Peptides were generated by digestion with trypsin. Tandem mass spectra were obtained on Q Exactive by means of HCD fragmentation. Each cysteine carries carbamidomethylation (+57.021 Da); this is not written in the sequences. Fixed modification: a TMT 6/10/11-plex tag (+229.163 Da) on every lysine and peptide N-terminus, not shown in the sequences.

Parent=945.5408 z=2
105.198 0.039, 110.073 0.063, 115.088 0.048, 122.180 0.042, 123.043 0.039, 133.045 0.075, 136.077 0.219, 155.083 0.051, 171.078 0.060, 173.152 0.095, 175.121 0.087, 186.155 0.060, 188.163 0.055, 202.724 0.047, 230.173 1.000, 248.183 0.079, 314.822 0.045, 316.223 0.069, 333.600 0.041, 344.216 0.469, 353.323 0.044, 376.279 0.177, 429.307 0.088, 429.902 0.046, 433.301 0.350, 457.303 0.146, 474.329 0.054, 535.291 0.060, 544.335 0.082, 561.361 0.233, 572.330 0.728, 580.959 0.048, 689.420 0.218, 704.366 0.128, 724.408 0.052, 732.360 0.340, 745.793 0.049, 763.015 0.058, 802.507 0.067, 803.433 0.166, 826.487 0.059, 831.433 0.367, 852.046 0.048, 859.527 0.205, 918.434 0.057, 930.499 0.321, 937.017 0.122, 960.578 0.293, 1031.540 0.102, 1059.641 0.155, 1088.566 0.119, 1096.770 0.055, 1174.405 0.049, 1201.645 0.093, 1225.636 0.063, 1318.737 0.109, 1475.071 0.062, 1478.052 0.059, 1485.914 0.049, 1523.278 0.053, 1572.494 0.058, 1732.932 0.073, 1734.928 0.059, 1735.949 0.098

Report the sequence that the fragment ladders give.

In neutral form, the 2+ precursor at m/z 945.5408 has a mass of 1889.067 Da.

The y-ion series, read from the C-terminus, with a start of 19.018 (water plus a proton):
y1 376.279: +357.261 = K(+229.16)
y2 433.301: +57.022 = G
y3 561.361: +128.060 = Q
y4 689.420: +128.059 = Q
y5 802.507: +113.087 = L/I
y6 859.527: +57.020 = G
y7 960.578: +101.051 = T
y8 1059.641: +99.063 = V
y10 1318.737: +259.096 = maybe C(+57.02) + V, or M + Q; order not shown
Remainder from the last y ion to MH+: 571.34 = maybe R + W, after taking off the terminal +229.16; order not shown

From a start of one proton (1.007), the b ions read from the N-terminal end:
b1 344.216: +343.209 = N with the terminal +229.16
b2 457.303: +113.087 = L/I
b3 572.330: +115.027 = D
b4 732.360: +160.030 = C(+57.02)
b5 831.433: +99.073 = V
b6 930.499: +99.066 = V
b7 1031.540: +101.041 = T
b8 1088.566: +57.026 = G
b9 1201.645: +113.079 = L/I

Record: peptide NLDCVVTGLQQGK, matched; mass 1889.045 Da, calculated. These steps cannot tell L from I.

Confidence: near certain
Annotation:
  133.045 immonium C(cam)
  230.173 intact tag
  316.223 a1
  344.216 b1
  376.279 y1
  429.307 a2
  433.301 y2
  457.303 b2
  544.335 a3
  561.361 y3
  572.330 b3
  689.420 y4
  704.366 a4
  732.360 b4
  802.507 y5
  803.433 a5
  831.433 b5
  859.527 y6
  930.499 b6
  937.017 precursor-NH3++
  960.578 y7
  1031.540 b7
  1059.641 y8
  1088.566 b8
  1201.645 b9
  1318.737 y10